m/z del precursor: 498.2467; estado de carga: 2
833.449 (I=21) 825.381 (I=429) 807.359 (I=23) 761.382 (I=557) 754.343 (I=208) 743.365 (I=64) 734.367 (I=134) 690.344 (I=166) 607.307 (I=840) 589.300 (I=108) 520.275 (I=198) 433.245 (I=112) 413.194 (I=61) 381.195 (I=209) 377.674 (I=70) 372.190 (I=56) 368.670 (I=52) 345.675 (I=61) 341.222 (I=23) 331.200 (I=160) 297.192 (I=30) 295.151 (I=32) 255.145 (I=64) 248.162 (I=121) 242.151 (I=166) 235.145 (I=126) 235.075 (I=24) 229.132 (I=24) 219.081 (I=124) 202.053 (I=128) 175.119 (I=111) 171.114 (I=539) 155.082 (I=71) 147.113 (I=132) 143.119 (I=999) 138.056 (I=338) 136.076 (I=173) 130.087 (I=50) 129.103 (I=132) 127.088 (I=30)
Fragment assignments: 147.113: y(1) +K | 248.162: y(2) +T | 433.245: y(4) +GQ | 520.275: y(5) +S | 607.307: y(6) +S | 754.343: y(7) +M[+15.9949] | 377.674: y(7)^2 | 825.381: y(8) +A | 413.194: y(8)^2 | 171.114: b(2) +AV | 242.151: b(3) +A | 129.103: y(1)-H2O | 130.087: y(1)-NH3 | 589.300: y(6)-H2O | 295.151: y(6)-H2O^2 | 690.344: y(7)-CH4SO | 345.675: y(7)-CH4SO^2 | 368.670: y(7)-H2O^2 | 761.382: y(8)-CH4SO | 381.195: y(8)-CH4SO^2 | 143.119: a(2) | 219.081: internal-AM[+15.9949] | 235.075: internal-M[+15.9949]S
Best candidate: AVAM[+15.9949]SSGQTK [high]
Share of listed intensity explained: 77% | Measured neutral mass: 994.479 Da | Order not shown by the fragments: A1-V2, G7-Q8

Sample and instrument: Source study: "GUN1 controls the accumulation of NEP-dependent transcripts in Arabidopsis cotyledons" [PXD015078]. Sampled organism(s): Arabidopsis thaliana. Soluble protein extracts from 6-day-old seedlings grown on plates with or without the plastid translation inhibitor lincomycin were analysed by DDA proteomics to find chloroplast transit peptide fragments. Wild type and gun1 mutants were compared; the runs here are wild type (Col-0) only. The sample: strain: Col-0; genotype: wild type; material: seedlings (cotyledons); treatment: none (no lincomycin); time: 6 days after sowing; extract: soluble protein fraction. Digestion: trypsin. Instrument of acquisition: Q Exactive.